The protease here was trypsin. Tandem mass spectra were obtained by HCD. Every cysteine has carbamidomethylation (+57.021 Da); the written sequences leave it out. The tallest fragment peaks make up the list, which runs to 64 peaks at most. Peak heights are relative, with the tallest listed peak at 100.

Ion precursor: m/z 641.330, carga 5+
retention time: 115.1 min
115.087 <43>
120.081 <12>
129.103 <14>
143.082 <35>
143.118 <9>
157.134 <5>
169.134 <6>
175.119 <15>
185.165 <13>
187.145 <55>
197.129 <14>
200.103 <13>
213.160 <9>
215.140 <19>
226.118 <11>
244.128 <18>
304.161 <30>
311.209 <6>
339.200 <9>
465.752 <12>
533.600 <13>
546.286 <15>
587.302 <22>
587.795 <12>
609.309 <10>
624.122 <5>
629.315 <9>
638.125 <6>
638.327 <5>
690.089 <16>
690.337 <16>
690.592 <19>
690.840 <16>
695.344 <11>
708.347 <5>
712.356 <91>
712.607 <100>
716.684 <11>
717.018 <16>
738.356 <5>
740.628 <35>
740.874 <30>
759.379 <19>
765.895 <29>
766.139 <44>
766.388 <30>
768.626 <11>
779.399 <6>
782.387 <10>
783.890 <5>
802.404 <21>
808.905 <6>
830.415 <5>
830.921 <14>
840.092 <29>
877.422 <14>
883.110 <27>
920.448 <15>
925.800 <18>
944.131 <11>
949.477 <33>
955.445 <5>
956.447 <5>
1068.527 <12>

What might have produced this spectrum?
AATLAQELEKFNRDQKADQDRLDLEER (99%)

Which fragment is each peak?
175.119 y1, 304.161 y2, 546.286 y4, 465.752 y7^2, 587.302 y9^2, 716.684 y17^3, 759.379 y18^3, 802.404 y19^3, 840.092 y20^3, 883.110 y21^3, 925.800 y22^3, 949.477 y23^3, 143.082 b2, 244.128 b3, 226.118 b3-18, 339.200 b4-18, 115.087 a2, 120.081 F immonium, 717.018 y17^3 13C

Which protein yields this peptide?
Structural maintenance of chromosomes protein 1A (SMC1A, Q14683), residues 386 to 412.

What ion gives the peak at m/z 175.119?
At m/z 175.119: y1, corresponding to the last residue (R), charge 1+.

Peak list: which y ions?
y1, y2, y4, y7, y9, y17, y18, y19, y20, y21, y22 and y23.